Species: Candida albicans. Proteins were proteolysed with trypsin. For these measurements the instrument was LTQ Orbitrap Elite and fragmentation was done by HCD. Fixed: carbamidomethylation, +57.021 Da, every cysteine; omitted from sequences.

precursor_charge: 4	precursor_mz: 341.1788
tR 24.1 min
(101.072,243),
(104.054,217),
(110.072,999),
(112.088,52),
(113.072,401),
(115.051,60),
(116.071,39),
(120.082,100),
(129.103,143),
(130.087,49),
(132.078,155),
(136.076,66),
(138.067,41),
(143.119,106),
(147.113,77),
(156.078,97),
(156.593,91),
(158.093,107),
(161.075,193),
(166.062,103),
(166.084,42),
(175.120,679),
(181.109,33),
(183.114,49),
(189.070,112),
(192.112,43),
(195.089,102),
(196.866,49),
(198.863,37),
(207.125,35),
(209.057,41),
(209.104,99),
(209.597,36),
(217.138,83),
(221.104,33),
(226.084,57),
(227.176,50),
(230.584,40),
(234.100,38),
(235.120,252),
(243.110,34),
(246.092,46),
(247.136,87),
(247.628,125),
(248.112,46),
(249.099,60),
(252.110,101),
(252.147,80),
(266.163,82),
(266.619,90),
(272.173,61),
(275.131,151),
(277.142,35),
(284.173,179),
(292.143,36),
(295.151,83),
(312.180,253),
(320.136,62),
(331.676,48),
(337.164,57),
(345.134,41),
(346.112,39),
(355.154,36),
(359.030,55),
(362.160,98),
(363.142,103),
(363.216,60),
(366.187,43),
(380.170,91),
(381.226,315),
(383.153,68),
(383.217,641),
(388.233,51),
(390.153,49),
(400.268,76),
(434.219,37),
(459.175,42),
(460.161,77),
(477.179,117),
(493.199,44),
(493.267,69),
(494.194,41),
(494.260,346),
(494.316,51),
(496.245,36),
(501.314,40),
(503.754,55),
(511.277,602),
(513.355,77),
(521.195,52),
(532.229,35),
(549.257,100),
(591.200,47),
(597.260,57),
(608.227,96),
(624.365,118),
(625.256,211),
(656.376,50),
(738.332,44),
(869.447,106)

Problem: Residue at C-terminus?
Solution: The residue is arginine (R).

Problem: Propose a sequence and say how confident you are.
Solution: INQHGGMIQAHR
Estimated probability: 99%

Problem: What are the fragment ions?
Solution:
110.07 imm H
175.12 y1
383.22 y3
511.28 y4
312.18 y2
101.07 imm Q
104.05 imm M
247.63 y4-NH3^2+
624.37 y5
158.09 y1-NH3
869.45 y8
252.11 int(HGG)
380.17 int(NQH)
156.59 y2^2+
295.15 y2-NH3
493.27 y4-H2O
383.15 int(HGGM)
337.16 int(QAH)
503.75 y9^2+
112.09 imm R-NH3
246.09 int(GGM)
738.33 b7
366.19 y3-NH3
192.11 y3^2+

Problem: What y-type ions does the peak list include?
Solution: y1, y2, y3, y4, y5, y8 and y9.

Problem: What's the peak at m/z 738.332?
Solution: The peak at m/z 738.332 is b7: the first 7 residues (INQHGGM), charge 1+.

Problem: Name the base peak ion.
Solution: The signal at m/z 110.072 corresponds to imm H, namely the immonium ion of histidine.

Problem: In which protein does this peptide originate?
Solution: Glucose-signaling factor 2 (CAALFM_C100210CA, A0A1D8PC56), residues 257 to 268.